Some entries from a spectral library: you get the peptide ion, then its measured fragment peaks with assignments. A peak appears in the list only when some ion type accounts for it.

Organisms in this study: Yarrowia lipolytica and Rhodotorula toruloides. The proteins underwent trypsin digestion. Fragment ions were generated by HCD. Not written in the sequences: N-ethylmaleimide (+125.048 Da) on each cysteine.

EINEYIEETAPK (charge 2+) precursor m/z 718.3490
129.101 [11] y1-H2O;
130.085 [6] y1-NH3;
136.075 [10] imm Y;
147.112 [6] y1;
215.138 [99] a2;
216.098 [5] int(NE-CO);
225.122 [22] b2-H2O;
226.081 [16] int(NE-H2O);
243.132 [20] b2;
244.092 [44] int(NE);
244.164 [52] y2;
315.201 [20] y3;
339.165 [39] b3-H2O;
357.175 [12] b3;
407.154 [19] int(NEY);
416.249 [21] y4;
468.206 [35] b4-H2O;
486.215 [9] b4;
545.290 [22] y5;
631.272 [15] b5-H2O;
649.280 [9] b5;
656.326 [9] y6-H2O;
674.334 [80] y6;
787.417 [100] y7;
950.477 [99] y8;
1079.524 [45] y9;
1176.540 [11] y10-NH3;
1193.565 [99] y10
P(correct): 99%

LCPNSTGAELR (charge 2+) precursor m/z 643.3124
175.118 [4] y1;
184.108 [2] int(PN-CO);
212.102 [7] int(PN);
288.202 [5] y2;
299.134 [3] int(PNS);
314.152 [25] a2;
342.147 [14] b2;
463.739 [7] y9-H2O 2+;
464.230 [9] y9-NH3 2+;
472.743 [74] y9 2+;
488.280 [2] y4;
545.303 [8] y5;
578.254 [2] y10-NH3 2+;
586.773 [11] y10 2+;
646.351 [8] y6;
733.383 [17] y7;
830.402 [2] y8-NH3;
847.425 [13] y8;
926.464 [1] y9-H2O;
927.452 [3] y9-NH3;
944.478 [100] y9;
1172.540 [2] y10
P(correct): 99%

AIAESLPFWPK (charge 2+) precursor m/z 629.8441
120.080 [6] imm F;
129.102 [2] y1-H2O;
147.112 [5] y1;
157.132 [65] a2;
159.091 [2] imm W;
173.091 [5] int(AE-CO);
185.127 [33] b2;
201.086 [12] int(AE);
211.142 [2] int(LP);
226.154 [2] y2-H2O;
244.164 [20] y2;
245.126 [2] int(PF);
256.164 [13] b3;
270.107 [3] int(AES-H2O);
288.119 [6] int(AES);
357.213 [4] a4;
385.207 [5] b4;
430.242 [6] y3;
431.208 [6] int(PFW);
454.225 [4] b5-H2O;
472.239 [5] b5;
528.782 [3] y9-H2O 2+;
577.314 [3] y4;
674.365 [61] y5;
787.447 [12] y6;
874.480 [49] y7;
1003.522 [31] y8;
1056.541 [4] y9-H2O;
1074.559 [100] y9
P(correct): 99%